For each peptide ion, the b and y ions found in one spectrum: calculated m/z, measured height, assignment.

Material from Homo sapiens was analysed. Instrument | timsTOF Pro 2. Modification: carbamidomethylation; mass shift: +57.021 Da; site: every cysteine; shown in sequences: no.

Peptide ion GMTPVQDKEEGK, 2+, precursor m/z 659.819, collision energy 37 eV
333.1768 742 y3
462.2195 522 y4
590.3144 486 y5
705.3414 486 y6
729.3236 412 b7
833.4000 834 y7
932.4683 330 y8
1029.5211 999 y9
1115.5038 266 b10
1130.5688 211 y10
1172.5253 504 b11

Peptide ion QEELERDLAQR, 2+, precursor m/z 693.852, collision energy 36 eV
374.2146 896 y3
387.1510 571 b3
487.2987 389 y4
758.4268 412 y6
1084.5270 317 b9
1212.5854 999 b10

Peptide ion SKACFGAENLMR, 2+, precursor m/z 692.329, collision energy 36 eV
447.2020 772 b4
722.3290 522 b7
733.3661 999 y6
790.3876 999 y7
851.3716 318 b8
1097.4867 261 y9
1168.5238 250 y10

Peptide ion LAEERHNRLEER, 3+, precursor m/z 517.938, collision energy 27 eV
304.1616 825 y2
477.2492 944 y7^2
546.2882 495 y4
599.3148 999 b5
624.8258 697 b10^2
684.3423 586 y10^2
689.3471 898 b11^2

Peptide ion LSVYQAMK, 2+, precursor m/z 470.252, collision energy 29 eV
278.1533 708 y2
349.1904 954 y3
640.3123 345 y5
739.3807 999 y6
826.4128 545 y7

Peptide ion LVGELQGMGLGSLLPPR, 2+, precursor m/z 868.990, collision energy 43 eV
272.1717 999 y2
369.2245 287 y3
399.2238 592 b4
482.3085 185 y4
512.3079 472 b5
640.3665 759 b6
682.4246 574 y6
739.4461 860 y7
828.4284 805 b8
852.5302 555 y8
885.4499 240 b9
909.5516 324 y9
1040.5922 379 y10
1055.5554 287 b11
1097.6135 361 y11
1225.6721 833 y12
1255.6715 102 b13
1338.7562 601 y13
1368.7555 601 b14

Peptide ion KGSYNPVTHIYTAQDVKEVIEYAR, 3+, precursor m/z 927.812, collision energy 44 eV
409.2194 460 y3
549.2905 481 b10^2
550.2620 345 b5
611.3273 999 y10^2
651.3461 417 y5
716.8646 525 b13^2
746.3832 374 b7
750.4145 331 y6
761.3990 798 y13^2
838.4073 683 b15^2
842.9307 518 y14^2
847.4308 359 b8
879.4570 518 y7
887.9416 367 b16^2
951.9891 323 b17^2
984.4897 216 b9
1007.5520 560 y8
1018.5260 941 y17^2
1106.6205 158 y9
1116.5865 783 y19^2
1122.5865 467 b20^2
1221.6473 331 y10
1255.1398 345 y21^2
1268.6395 345 b22^2
1298.6558 467 y22^2
1349.7059 367 y11

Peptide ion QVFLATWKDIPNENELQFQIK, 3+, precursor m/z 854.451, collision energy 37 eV
228.1343 221 b2
260.1969 274 y2
375.2027 419 b3
388.2554 183 y3
488.2867 274 b4
535.3239 142 y4
559.3239 192 b5
601.8320 205 b10^2
660.3715 66 b6
663.3824 60 y5
680.3488 999 y11^2
707.3799 233 b12^2
736.8908 268 y12^2
771.9012 252 b13^2
776.4665 227 y6
846.4509 35 b7
893.4440 268 b15^2
905.5091 161 y7
951.4915 142 y15^2
1002.0153 265 y16^2
1019.5520 142 y8
1037.5338 356 y17^2
1089.5728 28 b9
1094.0758 359 y18^2
1148.5946 161 y9
1151.5787 142 b19^2
1167.6101 369 y19^2
1202.6569 243 b10
1217.1443 199 y20^2
1262.6376 208 y10
1359.6903 448 y11
1472.7744 113 y12
1587.8013 79 y13

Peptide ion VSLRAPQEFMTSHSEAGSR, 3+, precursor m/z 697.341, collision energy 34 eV
376.7243 999 b7^2
390.2096 346 y4
415.6912 511 y8^2
456.2929 443 b4
514.7798 533 b9^2
519.2521 466 y5
531.7353 586 y10^2
605.2695 413 y11^2
606.2842 826 y6
630.8239 661 b11^2
743.3431 278 y7
752.4413 285 b7
782.3464 661 y14^2
786.3854 481 b14^2
830.3751 556 y8
881.4839 338 b8
931.4228 639 y9
1028.5524 413 b9
1062.4633 300 y10
1159.5929 180 b10
1209.5317 668 y11
1260.6405 488 b11

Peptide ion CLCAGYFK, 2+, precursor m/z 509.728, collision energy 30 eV
274.1220 881 b2
562.2112 670 b5
585.3031 999 y5
745.3338 540 y6
872.3430 470 b7

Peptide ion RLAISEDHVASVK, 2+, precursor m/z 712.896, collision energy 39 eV
333.2133 596 y3
404.2504 626 y4
503.3188 626 y5
541.3456 636 b5
640.3777 535 y6
670.3882 404 b6
785.4152 484 b7
884.4472 474 y8
922.4741 202 b8
971.4792 313 y9
1021.5425 202 b9
1092.5796 999 b10
1179.6117 383 b11
1268.6844 515 y12
1278.6801 434 b12

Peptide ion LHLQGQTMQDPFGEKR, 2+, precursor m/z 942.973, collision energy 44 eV
492.2929 807 b4
549.3143 563 b5
733.3992 999 y6
976.4847 589 y8
1037.5197 435 b9
1152.5466 884 b10

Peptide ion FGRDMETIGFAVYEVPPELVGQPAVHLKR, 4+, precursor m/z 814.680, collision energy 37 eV
361.1983 346 b3
410.7612 235 y7^2
419.1816 287 b7^2
475.7237 242 b8^2
503.3012 447 y9^2
504.2344 258 b9^2
553.3569 219 y4
577.7686 408 b10^2
609.3775 300 y11^2
613.2872 405 b11^2
652.4253 180 y5
662.8214 506 b12^2
673.8988 209 y12^2
722.4252 157 y13^2
736.3083 222 b6
744.3530 268 b13^2
770.9515 999 y14^2
808.8743 313 b14^2
820.4858 659 y15^2
820.5152 222 y7
837.3560 395 b7
858.4085 408 b15^2
885.0071 199 y16^2
948.5738 153 y8
950.4400 196 b8
966.5387 643 y17^2
1005.5952 166 y9
1007.4615 356 b9
1016.0729 346 y18^2
1051.5914 313 y19^2
1104.6637 33 y10
1154.5299 193 b10
1154.5696 82 b21^2
1217.7477 98 y11
1225.5670 313 b11
1324.6354 118 b12
1540.8959 104 y14

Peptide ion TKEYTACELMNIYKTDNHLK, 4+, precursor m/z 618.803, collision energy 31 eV
312.1554 814 b5^2
359.1925 366 b3
397.2558 238 y3
492.2106 519 b8^2
509.7694 519 y8^2
511.2987 233 y4
522.2559 138 b4
623.3035 457 b5
623.3329 552 y10^2
626.3256 105 y5
688.8532 304 y11^2
694.3406 285 b6
727.3734 999 y6
745.3952 904 y12^2
809.9165 628 y13^2
854.3713 233 b7
855.4683 128 y7
889.9318 304 y14^2
925.4504 52 y15^2
975.9742 262 y16^2
983.4139 176 b8
1018.5316 414 y8
1131.6157 190 y9
1245.6586 205 y10
1376.6991 200 y11